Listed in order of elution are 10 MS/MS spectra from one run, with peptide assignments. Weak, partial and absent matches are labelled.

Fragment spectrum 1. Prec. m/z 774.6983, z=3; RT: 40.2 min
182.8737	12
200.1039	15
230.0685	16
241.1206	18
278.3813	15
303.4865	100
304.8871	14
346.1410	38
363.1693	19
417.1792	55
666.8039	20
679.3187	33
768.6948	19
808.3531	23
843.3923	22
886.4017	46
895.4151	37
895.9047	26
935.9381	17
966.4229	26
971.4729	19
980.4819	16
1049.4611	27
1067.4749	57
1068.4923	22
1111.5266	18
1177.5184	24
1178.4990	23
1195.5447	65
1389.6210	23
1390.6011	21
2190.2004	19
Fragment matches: {"y6": 679.3187, "y7 +E": 808.3531, "y9 +SA": 966.4229, "y10 +T": 1067.4749, "y11 +Q": 1195.5447, "y12++ +H": 666.8039, "y13 +G": 1389.6210, "y17++": 895.4151, "b2 +QA": 200.1039, "b3 +Y": 363.1693, "y10-H2O": 1049.4611, "y11-H2O": 1177.5184, "y11-NH3": 1178.4990, "y16-NH3++": 843.3923, "y17-H2O++": 886.4017, "y18-H2O++": 935.9381, "y19-H2O++": 971.4729, "b3-NH3": 346.1410, "b4-NH3": 417.1792, "prec-H2O+++": 768.6948}
Match: QAYAVSELAGHQTSAESW[Oxidation]GTGR (long shot, 35%) or another sequence or form (likely, 65%)

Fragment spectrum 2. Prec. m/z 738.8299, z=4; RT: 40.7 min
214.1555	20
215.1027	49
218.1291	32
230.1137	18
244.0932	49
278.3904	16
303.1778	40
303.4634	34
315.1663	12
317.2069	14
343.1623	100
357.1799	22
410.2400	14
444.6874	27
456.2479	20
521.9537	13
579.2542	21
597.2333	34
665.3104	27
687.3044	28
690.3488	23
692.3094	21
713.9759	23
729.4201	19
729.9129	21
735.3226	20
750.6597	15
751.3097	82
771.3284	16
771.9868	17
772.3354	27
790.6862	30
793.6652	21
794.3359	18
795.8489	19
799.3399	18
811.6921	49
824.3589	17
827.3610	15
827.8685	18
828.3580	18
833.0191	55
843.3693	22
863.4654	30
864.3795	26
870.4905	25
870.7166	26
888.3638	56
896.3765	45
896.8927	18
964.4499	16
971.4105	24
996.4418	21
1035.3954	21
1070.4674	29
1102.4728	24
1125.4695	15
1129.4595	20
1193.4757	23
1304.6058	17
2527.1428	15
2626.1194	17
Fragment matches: {"y2 +QR": 303.1778, "y6": 735.3226, "y8 +M[Dioxidation]H": 1035.3954, "y10 +SA": 1193.4757, "y10++": 597.2333, "y15++": 896.3765, "y17++ +SI": 996.4418, "y20+++ +QEM[Oxidation]": 799.3399, "y21+++ +T": 833.0191, "y22+++ +L": 870.7166, "b2 +VD": 215.1027, "b3 +Q": 343.1623, "b4 +L": 456.2479, "y19-H2O++": 1125.4695, "a3": 315.1663, "internal DQL": 357.1799}
Match: VDQLTQEM[Oxidation]SIHNFTVSAM[Dioxidation]HGDMEQR (long shot, 20%) or VDQLTQEMSIHNFTVSAM[Dioxidation]HGDM[Oxidation]EQR (long shot, 15%) or another sequence or form (likely, 65%)
Positional isomers that this scan does not fully resolve.

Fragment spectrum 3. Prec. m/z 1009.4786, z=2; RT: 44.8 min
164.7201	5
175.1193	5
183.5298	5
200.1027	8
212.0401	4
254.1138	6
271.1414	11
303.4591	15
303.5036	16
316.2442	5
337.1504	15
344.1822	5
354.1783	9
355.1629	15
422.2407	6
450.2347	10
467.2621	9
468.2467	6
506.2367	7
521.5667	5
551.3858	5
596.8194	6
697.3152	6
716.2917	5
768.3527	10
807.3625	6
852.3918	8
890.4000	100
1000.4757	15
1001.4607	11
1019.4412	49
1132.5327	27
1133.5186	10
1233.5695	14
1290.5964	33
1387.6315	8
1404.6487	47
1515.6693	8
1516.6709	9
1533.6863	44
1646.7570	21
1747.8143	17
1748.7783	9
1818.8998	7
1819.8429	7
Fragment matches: {"y1 +R": 175.1193, "y3 +W[Oxidation]E": 506.2367, "y7": 890.4000, "y8 +E": 1019.4412, "y9 +I": 1132.5327, "y10 +T": 1233.5695, "y11 +G": 1290.5964, "y12 +N": 1404.6487, "y13 +E": 1533.6863, "y14 +L": 1646.7570, "y15 +T": 1747.8143, "b2 +QA": 200.1027, "b3 +A": 271.1414, "y12-NH3": 1387.6315, "y13-H2O": 1515.6693, "y13-NH3": 1516.6709, "b3-NH3": 254.1138, "b4-H2O": 354.1783, "b4-NH3": 355.1629, "b5-H2O": 467.2621, "b5-NH3": 468.2467, "b8-NH3": 768.3527, "prec-H2O++": 1000.4757, "internal TLE": 344.1822, "internal PGTEW[Oxidation]E": 716.2917}
Match: QAATLENGTIEPGTEW[Oxidation]ER (likely, 70%) or another sequence or form (long shot, 30%)

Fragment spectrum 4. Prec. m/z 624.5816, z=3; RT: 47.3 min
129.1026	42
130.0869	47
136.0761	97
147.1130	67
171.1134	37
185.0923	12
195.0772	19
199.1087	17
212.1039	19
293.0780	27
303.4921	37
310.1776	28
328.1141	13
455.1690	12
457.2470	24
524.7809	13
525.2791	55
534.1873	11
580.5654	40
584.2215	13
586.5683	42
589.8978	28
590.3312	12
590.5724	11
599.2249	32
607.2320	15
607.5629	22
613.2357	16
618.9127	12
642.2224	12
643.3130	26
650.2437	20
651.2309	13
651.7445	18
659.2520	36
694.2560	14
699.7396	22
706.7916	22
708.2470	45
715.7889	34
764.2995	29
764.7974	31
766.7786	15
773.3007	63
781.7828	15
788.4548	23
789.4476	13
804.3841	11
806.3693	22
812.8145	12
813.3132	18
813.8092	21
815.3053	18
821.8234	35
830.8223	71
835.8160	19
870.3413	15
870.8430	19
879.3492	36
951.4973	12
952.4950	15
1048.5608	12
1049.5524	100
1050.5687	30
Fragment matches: {"y1 +K": 147.1130, "y2 +Y": 310.1776, "y3 +F": 457.2470, "y5 +GE": 643.3130, "y6 +Y": 806.3693, "y10++": 659.2520, "y11++ +I": 715.7889, "y12++ +D": 773.3007, "y13++ +D": 830.8223, "y14++ +P": 879.3492, "y14+++": 586.5683, "b2 +NP": 212.1039, "y1-H2O": 129.1026, "y1-NH3": 130.0869, "y9-NH3++": 607.2320, "y10-H2O++": 650.2437, "y11-H2O++": 706.7916, "y12-H2O++": 764.2995, "y12-NH3++": 764.7974, "y13-H2O++": 821.8234, "y14-H2O++": 870.3413, "y14-NH3++": 870.8430, "b2-NH3": 195.0772, "prec-NH3+++": 618.9127, "internal PDD": 328.1141, "immonium Y": 136.0761}
Match: NPDDISQEEYGEFYK and a calcium ion in place of two protons (+37.947 Da), position not fixed by the fragments (very likely, 90%)

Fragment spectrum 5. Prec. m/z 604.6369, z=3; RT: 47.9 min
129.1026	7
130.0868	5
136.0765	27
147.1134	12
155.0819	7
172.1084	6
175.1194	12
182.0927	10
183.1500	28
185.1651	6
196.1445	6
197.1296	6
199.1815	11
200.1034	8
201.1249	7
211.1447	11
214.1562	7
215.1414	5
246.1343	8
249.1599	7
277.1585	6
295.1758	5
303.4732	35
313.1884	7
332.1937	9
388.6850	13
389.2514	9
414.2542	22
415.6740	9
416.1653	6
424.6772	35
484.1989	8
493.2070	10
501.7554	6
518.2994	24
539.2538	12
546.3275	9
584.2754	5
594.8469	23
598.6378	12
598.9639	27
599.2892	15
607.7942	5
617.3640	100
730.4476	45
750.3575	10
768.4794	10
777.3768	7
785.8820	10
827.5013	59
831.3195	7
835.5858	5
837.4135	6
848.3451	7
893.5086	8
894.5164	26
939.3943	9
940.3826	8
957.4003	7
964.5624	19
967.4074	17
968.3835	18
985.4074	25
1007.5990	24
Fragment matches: {"y1 +R": 175.1194, "y3 +TL": 389.2514, "y4 +E": 518.2994, "y5 +V": 617.3640, "y6 +I": 730.4476, "y7 +P": 827.5013, "y7++": 414.2542, "y8 +H": 964.5624, "y10++ +PD[Cation:Ca]": 607.7942, "y13++ +EIN": 785.8820, "b7": 848.3451, "b8 +H": 985.4074, "b8++": 493.2070, "y10-NH3++": 599.2892, "y13-NH3++": 777.3768, "b7-NH3": 831.3195, "b8-NH3": 968.3835, "b8-H2O++": 484.1989, "a2": 214.1562, "prec-H2O+++": 598.6378, "prec-NH3+++": 598.9639, "internal PI-CO": 183.1500, "internal TL-H2O": 197.1296, "internal PI": 211.1447, "internal TL": 215.1414}
Match: QLEINPDHPIVETLR, carrying a calcium ion in place of two protons (+37.947 Da) at an undetermined site (very likely, 90%)

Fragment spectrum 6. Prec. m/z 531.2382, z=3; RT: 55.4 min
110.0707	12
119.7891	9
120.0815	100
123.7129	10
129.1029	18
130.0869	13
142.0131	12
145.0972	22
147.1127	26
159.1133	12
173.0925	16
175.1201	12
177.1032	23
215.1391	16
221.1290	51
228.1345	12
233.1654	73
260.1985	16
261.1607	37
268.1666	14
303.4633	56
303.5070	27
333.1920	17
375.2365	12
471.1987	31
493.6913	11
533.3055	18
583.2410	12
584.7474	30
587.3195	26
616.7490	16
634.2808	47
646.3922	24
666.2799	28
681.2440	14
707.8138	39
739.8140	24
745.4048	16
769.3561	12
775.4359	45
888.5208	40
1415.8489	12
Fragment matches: {"y1 +R": 175.1201, "y3 +LS": 375.2365, "y10++": 616.7490, "y11++ +V": 666.2799, "y12++ +F": 739.8140, "b2 +LF": 261.1607, "y5-CH4SO": 587.3195, "y10-CH4SO++": 584.7474, "y11-CH4SO++": 634.2808, "y12-CH4SO++": 707.8138, "a2": 233.1654, "immonium F": 120.0815}
Match: LFVLDEADEM[Oxidation]LSR and a calcium ion in place of two protons (+37.947 Da), position not fixed by the fragments (toss-up, 40%) or another sequence or form (toss-up, 60%)

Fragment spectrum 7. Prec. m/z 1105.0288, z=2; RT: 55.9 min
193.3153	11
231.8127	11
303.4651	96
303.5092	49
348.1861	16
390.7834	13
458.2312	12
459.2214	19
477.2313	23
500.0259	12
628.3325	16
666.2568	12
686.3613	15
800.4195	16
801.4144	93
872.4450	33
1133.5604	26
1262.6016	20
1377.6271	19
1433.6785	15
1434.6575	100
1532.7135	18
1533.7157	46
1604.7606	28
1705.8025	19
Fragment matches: {"y3 +SNK": 348.1861, "y4 +Q[Deamidated]": 477.2313, "y7 +PNI": 801.4144, "y8 +A": 872.4450, "y11 +GGF": 1133.5604, "y12 +E": 1262.6016, "y13 +D": 1377.6271, "y14 +G": 1434.6575, "y15 +V": 1533.7157, "y16 +A": 1604.7606, "y17 +T": 1705.8025, "y4-H2O": 459.2214}
Match: FGLDATAVGDEGGFAPNIQ[Deamidated]SNK (very likely, 90%)

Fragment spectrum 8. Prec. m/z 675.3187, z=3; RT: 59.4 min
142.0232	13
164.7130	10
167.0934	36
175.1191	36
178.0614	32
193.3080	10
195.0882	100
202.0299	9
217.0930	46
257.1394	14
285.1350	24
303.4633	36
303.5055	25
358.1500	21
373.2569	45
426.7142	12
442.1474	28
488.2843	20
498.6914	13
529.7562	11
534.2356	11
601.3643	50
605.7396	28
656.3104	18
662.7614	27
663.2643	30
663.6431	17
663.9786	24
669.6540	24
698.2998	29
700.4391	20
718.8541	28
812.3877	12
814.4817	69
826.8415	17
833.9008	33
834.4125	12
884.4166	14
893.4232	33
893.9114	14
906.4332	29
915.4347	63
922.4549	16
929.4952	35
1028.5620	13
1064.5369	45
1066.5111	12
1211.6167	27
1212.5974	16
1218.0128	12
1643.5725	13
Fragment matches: {"y1 +R": 175.1191, "y3 +VV": 373.2569, "y4 +D": 488.2843, "y5 +L": 601.3643, "y6 +V": 700.4391, "y7 +N": 814.4817, "y8 +D": 929.4952, "y9 +V": 1028.5620, "y13++": 718.8541, "y15++ +TE": 833.9008, "y16++ +Y": 915.4347, "y17+++ +H": 656.3104, "b2 +GH": 195.0882, "b3 +Y": 358.1500, "b8++": 442.1474, "b9++ +L": 498.6914, "b11++ +VD": 605.7396, "b12++ +N": 662.7614, "y16-H2O++": 906.4332, "b7-H2O": 698.2998, "a2": 167.0934, "prec-NH3+++": 669.6540, "b12++ M+1": 663.2643}
Match: GHYTEGAELVDNVLDVVR with a calcium ion in place of two protons (+37.947 Da) (unlocalised) (very likely, 90%)

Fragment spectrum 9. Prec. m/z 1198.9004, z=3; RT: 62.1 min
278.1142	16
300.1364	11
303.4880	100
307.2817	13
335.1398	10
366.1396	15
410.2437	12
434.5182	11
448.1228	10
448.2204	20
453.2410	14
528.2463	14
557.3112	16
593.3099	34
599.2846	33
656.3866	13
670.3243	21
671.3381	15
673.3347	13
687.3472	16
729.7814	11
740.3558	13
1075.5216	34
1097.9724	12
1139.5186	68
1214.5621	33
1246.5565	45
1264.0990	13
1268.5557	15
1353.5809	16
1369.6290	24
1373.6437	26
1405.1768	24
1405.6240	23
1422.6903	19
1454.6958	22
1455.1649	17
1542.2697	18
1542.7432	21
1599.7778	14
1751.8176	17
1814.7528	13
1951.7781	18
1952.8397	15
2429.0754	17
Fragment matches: {"y5": 740.3558, "y9": 1139.5186, "y10 +E": 1268.5557, "y15": 1814.7528, "y18++ +GWH": 1097.9724, "y21++ +PIS": 1246.5565, "y23++ +FV": 1369.6290, "y25++ +VA": 1454.6958, "b4": 448.2204, "b7 +PAA": 687.3472, "y21-CH4SO++": 1214.5621, "b5-NH3": 528.2463, "b6-NH3": 599.2846, "b7-NH3": 670.3243, "internal PAAVA": 410.2437, "internal PAAVAF": 557.3112}
Match: IGYNPAAVAFVPISGWHGDNM[Oxidation]LEPSTNM[Dioxidation]PWFK (long shot, 20%) or IGYNPAAVAFVPISGWHGDNM[Oxidation]LEPSTNMPW[Dioxidation]FK (long shot, 15%) or another sequence or form (likely, 65%)
Positional isomers that this scan does not fully resolve.

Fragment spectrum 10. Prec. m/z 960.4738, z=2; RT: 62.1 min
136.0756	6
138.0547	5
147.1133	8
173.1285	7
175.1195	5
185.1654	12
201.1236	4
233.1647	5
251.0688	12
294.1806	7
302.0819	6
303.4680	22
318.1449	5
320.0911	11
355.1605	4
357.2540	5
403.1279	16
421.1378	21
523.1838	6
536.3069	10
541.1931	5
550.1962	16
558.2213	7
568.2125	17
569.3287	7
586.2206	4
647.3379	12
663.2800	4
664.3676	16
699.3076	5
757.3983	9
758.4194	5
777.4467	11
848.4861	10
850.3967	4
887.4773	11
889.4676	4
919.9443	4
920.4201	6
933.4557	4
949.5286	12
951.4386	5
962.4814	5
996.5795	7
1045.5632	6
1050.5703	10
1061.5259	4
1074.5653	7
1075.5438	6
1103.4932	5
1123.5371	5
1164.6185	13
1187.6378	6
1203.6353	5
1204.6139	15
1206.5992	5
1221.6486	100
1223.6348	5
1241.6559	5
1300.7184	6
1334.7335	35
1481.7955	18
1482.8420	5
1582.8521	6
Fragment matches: {"y1 +K": 147.1133, "y2 +F": 294.1806, "y4 +EL": 536.3069, "y5 +Q": 664.3676, "y6 +I": 777.4467, "y7 +A": 848.4861, "y8 +T": 949.5286, "y9 +T": 1050.5703, "y10 +N": 1164.6185, "y11 +G": 1221.6486, "y12 +I": 1334.7335, "y13 +F": 1481.7955, "y14 +T": 1582.8521, "b2 +M[Dioxidation]S": 251.0688, "b5 +STF": 586.2206, "b6 +I": 699.3076, "y5-NH3": 647.3379, "y11-H2O": 1203.6353, "y11-NH3": 1204.6139, "b3-H2O": 320.0911, "b4-H2O": 421.1378, "b5-H2O": 568.2125, "a5": 558.2213}
Match: M[Dioxidation]SSTFIGNTTAIQELFK (very likely, 85%) or another sequence or form (long shot, 15%)

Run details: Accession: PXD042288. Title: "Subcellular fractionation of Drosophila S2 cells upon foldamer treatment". The sample material stems from Drosophila melanogaster. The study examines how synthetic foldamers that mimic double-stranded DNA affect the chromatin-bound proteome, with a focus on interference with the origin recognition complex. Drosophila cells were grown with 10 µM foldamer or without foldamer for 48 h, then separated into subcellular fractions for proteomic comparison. Sample details: material: cultured cells; medium: Schneider's Drosophila medium; time: 48 h. The protein sample was treated with trypsin for digestion. The instrument was Q Exactive HF, and the fragmentation method was HCD.